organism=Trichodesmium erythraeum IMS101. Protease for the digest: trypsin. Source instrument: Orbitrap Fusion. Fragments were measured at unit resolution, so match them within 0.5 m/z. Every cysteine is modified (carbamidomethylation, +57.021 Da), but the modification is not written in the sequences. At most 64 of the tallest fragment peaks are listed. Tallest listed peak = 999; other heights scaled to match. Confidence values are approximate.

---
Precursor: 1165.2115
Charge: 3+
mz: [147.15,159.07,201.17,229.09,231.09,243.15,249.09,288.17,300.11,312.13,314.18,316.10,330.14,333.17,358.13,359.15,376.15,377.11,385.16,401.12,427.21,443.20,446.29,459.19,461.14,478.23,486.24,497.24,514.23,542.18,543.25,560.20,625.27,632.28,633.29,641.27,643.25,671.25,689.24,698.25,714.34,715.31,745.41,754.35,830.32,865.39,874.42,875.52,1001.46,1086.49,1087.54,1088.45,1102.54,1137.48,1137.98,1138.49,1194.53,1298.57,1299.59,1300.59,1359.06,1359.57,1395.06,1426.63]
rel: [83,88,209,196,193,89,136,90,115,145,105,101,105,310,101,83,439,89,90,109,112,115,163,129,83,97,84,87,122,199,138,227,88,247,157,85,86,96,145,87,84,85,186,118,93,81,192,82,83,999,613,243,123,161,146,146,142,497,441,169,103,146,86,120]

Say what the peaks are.
147.15 is y1+ +K | 333.17 is y2+ +W | 446.29 is y3+ +L | 288.17 is y4++ +E | 632.28 is y5+ +G | 745.41 is y6+ +I | 874.42 is y7+ +E | 1086.49 is y9+ +PD | 1298.57 is y11+ +PD | 1426.63 is y12+ +K | 1001.46 is y18++ | 1137.48 is y21++ +ASD | 1194.53 is y22++ +I | 229.09 is b2+ +DL | 376.15 is b3+ +M[Oxidation] | 316.10 is y2-NH3+ | 358.13 is b3-H2O+ | 459.19 is b4-H2O+ | 560.20 is b5-H2O+ | 689.24 is b6-H2O+ | 830.32 is b16-H2O++ | 201.17 is a2+ | 865.39 is b8+ or y15++ | 159.07 is Imm-W | 377.11 is b3+ isotope | 875.52 is y7+ isotope | 1087.54 is y9+ isotope | 1299.59 is y11+ isotope

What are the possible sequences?
DLM[Oxidation]TTEASNQIASDLASSSEKPDPDEIGELWK
Estimated confidence: secure
Next best: none found

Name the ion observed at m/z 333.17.
At m/z 333.17 the ion is y2+, which denotes the last 2 residues (WK), charge 1+.

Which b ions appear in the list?
b2 and b3.